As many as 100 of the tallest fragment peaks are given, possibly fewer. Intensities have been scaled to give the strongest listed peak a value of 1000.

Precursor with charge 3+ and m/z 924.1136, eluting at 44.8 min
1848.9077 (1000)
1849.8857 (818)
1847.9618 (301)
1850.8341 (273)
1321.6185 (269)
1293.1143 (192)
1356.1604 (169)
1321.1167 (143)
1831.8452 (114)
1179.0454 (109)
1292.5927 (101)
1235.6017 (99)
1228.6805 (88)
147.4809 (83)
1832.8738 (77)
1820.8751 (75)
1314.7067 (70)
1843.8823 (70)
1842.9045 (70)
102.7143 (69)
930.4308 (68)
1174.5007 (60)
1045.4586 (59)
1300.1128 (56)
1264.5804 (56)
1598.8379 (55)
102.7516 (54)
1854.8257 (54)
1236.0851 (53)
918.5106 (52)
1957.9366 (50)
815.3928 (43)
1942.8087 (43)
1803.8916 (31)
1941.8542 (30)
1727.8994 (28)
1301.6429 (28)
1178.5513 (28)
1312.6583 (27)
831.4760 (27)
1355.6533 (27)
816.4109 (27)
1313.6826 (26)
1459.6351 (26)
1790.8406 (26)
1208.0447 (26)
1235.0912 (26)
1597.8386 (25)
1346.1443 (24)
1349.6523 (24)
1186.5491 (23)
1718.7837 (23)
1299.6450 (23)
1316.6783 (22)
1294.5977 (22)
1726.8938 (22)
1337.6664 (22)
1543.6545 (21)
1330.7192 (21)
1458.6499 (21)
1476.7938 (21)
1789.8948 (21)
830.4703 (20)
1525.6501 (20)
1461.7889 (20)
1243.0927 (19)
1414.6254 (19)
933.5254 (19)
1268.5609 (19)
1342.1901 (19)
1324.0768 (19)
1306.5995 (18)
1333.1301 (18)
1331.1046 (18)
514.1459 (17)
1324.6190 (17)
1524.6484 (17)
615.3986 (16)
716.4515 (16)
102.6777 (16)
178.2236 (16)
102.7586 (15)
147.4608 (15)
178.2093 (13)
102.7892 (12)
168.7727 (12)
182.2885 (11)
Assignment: LGDIHFDDDEHFTPPTSDTGISLLK
Certainty: fairly confident, 90%
Mods: none
Theoretical neutral mass: 2769.3134 Da
Matched intensity: 26%
Cleavages seen: 13 of 24
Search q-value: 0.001
Stretches of unproven order: L1-G2, H5-D7, H11-F12, T13-T16, D18-S22
Peaks accounted for:
ion	m/z
z(7)+H	716.4515
c(7)	815.3928
z(8)	830.4703
z(8)+H	831.4760
z(9)+H	918.5106
c(8)	930.4308
y(9)	933.5254
c(9)	1045.4586
c(10)	1174.5007
z(21)²⁺	1178.5513
c(22)²⁺	1208.0447
y(12)	1228.6805
z(22)²⁺	1235.0912
c(23)²⁺	1264.5804
z(23)²⁺	1292.5927
z(13)	1313.6826
z(13)+H	1314.7067
c(24)²⁺	1321.1167
c(24)²⁺+i	1321.6185
c(12)	1458.6499
z(14)+H	1461.7889
y(14)	1476.7938
z(15)	1597.8386
z(15)+H	1598.8379
z(16)	1726.8938
z(16)+i	1727.8994
z(17)+H	1842.9045
c(16)	1854.8257
c(17)	1941.8542
z(18)+H	1957.9366

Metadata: Acquisition details: instrument Orbitrap Fusion ETD, fragmentation ETD. The peptides are synthetic standards.